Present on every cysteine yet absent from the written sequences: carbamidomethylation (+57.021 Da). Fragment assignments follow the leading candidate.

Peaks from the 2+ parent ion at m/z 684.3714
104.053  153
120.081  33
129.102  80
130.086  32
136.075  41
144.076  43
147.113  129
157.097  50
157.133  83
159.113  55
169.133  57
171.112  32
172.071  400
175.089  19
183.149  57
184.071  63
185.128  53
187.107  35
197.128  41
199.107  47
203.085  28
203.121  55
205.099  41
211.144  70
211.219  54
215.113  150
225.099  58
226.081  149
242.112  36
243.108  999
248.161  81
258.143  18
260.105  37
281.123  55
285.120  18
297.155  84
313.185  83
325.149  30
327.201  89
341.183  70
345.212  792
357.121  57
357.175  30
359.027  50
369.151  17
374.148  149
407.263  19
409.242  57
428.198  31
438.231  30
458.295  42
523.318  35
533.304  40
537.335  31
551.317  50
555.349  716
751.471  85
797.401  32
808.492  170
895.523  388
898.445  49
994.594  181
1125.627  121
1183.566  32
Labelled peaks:
mz,ion
147.113,y1
248.161,y2
345.212,y3
458.295,y4
555.349,y5
751.471,y7
808.492,y8
895.523,y9
994.594,y10
1125.627,y11
172.071,b2
243.108,b3
374.148,b4
129.102,y1-H2O
130.086,y1-NH3
327.201,y3-H2O
537.335,y5-H2O
225.099,b3-H2O
226.081,b3-NH3
357.121,b4-NH3
144.076,a2
215.113,a3
159.113,int. VS-CO
169.133,int. PV-CO
171.112,int. PT-CO
175.089,int. AM-CO
183.149,int. PL-CO
187.107,int. VS
197.128,int. PV
199.107,int. PT
203.085,int. AM
211.144,int. PL
242.112,int. SGP
260.105,int. GAM
341.183,int. VSGP
407.263,int. PVPL
409.242,int. PLPT
104.053,imm M
Top hit: NGAMVSGPVPLPTK
Est. probability: 99%
Calculated monoisotopic mass: 1366.7279 Da | Error: +0.3 ppm | Share of listed intensity explained: 83% | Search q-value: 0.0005

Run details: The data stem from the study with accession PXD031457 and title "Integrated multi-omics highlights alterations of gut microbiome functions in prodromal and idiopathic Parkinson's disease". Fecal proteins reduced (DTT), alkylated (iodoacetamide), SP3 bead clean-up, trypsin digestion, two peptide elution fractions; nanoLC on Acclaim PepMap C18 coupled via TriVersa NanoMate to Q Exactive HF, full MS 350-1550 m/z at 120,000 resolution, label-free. Sample conditions: organism: human gut metagenome; material: feces; clinical group: idiopathic REM sleep behaviour disorder. Protease used: trypsin. Instrument used: Q Exactive HF.